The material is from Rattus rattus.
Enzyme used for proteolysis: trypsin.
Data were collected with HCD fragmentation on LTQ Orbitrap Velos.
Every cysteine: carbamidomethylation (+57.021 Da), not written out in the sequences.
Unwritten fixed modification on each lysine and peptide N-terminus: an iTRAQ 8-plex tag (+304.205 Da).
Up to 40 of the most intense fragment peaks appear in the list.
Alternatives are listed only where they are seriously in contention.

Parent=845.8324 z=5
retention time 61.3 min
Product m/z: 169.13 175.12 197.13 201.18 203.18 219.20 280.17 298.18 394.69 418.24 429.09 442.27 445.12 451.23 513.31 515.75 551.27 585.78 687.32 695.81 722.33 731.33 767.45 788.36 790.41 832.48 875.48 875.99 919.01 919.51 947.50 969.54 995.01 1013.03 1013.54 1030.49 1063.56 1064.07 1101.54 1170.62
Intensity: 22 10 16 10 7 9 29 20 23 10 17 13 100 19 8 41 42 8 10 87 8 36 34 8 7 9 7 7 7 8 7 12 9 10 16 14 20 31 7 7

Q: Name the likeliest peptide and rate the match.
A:
1. HACDLEASSDAVEPVTLTSTSSEPGKDTVTISGVR (99%)

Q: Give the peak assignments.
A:
169.13,internal PV-CO
175.12,y1
197.13,internal PV
280.17,internal PVT-H2O
298.18,internal PVT
394.69,b4++
418.24,y4
442.27,b1
451.23,b5++
513.31,b2
515.75,b6++
551.27,b7++
585.78,b8-H2O++
695.81,b10++
722.33,b11-H2O++
731.33,b11++
767.45,y12++
788.36,b4
832.48,y8
875.48,y14++
875.99,y14++ M+1
919.01,y15++
919.51,y15++ M+1
947.50,y9
969.54,y16++
1013.03,y17++
1013.54,y17++ M+1
1030.49,b6
1063.56,y18++
1064.07,y18++ M+1
1101.54,b7
1170.62,y20++